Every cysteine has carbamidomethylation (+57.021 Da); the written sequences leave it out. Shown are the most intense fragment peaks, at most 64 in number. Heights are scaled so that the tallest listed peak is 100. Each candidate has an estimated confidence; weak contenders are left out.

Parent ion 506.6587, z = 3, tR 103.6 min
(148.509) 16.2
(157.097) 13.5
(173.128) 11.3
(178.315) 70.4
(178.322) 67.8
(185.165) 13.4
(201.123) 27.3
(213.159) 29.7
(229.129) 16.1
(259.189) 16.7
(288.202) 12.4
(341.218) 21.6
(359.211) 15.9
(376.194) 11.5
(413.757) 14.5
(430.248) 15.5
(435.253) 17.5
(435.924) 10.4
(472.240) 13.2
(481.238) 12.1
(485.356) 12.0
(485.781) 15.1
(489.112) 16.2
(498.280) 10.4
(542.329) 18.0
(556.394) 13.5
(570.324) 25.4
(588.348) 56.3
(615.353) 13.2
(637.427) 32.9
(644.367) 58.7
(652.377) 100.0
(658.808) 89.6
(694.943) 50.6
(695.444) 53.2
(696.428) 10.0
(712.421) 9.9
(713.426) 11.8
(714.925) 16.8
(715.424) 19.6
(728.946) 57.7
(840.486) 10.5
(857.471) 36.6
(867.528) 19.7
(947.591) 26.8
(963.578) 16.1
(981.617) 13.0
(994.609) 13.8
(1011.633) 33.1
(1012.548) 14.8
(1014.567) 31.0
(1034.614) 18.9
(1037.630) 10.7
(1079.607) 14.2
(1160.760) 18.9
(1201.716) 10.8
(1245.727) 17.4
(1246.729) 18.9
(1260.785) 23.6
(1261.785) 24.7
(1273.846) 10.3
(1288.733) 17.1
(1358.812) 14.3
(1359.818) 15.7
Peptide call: MPLAVLHALALIKK
How sure: about even, 60%
Alternatives: MPLAVIHALALIKK - less likely, 20%; MPIAVLHALALIKK - less likely, 20%
Neutral mass: 1516.954 Da
Labelled peaks (first sequence): 695.44 [c13^2 iso1], 694.94 [c13^2], 637.43 [z12^2], 1261.79 [c12 iso1], 1260.79 [c12], 1160.76 [z11], 1034.61 [c10], 259.19 [z2], 963.58 [c9], 359.21 [c3], 430.25 [c4], 556.39 [z5], 485.36 [z4], 1273.85 [z12]

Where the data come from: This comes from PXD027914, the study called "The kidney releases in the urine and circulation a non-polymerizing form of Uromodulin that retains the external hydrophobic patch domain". Experimental condition: organism: Homo sapiens; method: Orbitrap Fusion Lumos, trypsin digest, EThcD. Peptides were generated by digestion with trypsin. Frag. method: EThcD.